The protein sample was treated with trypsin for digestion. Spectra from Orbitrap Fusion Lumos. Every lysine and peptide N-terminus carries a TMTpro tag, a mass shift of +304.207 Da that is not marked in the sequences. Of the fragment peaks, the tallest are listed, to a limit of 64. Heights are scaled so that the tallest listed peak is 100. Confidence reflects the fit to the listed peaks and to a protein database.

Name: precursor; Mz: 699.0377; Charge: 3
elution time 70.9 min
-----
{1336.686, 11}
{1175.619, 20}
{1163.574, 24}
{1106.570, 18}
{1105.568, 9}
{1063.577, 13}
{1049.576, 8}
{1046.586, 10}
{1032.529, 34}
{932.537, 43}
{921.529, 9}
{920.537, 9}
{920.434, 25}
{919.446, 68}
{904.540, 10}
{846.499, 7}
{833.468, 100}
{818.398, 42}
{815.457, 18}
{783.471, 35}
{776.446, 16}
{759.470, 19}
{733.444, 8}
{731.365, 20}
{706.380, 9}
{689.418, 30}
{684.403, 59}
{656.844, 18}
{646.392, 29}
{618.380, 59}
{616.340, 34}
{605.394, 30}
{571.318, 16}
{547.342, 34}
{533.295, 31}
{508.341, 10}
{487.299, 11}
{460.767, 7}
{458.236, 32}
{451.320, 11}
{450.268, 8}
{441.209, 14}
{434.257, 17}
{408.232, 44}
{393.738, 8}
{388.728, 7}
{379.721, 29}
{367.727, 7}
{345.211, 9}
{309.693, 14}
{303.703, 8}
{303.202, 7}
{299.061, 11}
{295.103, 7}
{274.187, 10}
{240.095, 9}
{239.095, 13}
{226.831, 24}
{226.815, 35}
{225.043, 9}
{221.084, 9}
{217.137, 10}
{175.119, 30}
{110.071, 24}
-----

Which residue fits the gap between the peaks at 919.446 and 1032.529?
The gap comes to 113.083. The residue that fits is leucine or isoleucine (L/I), residue mass 113.084.

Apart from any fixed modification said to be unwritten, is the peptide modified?
No, there is none to report.

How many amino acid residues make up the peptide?
17 residues long.

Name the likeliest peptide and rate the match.
ELAASGVMLTSDENVVR
Estimated confidence: 99%

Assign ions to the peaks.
{"y1": 175.119, "y2": 274.187, "y4": 487.299, "y5": 616.340, "y6": 731.365, "y7": 818.398, "y8": 919.446, "y9": 1032.529, "y10": 1163.574, "b1": 434.257, "b2": 547.342, "b3": 618.380, "b4": 689.418, "b5": 776.446, "b6": 833.468, "b7": 932.537, "b8": 1063.577, "b6-H2O": 815.457, "a7": 904.540}

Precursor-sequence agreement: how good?
Using the theoretical m/z of 699.0390, one obtains an error of -1.9 ppm.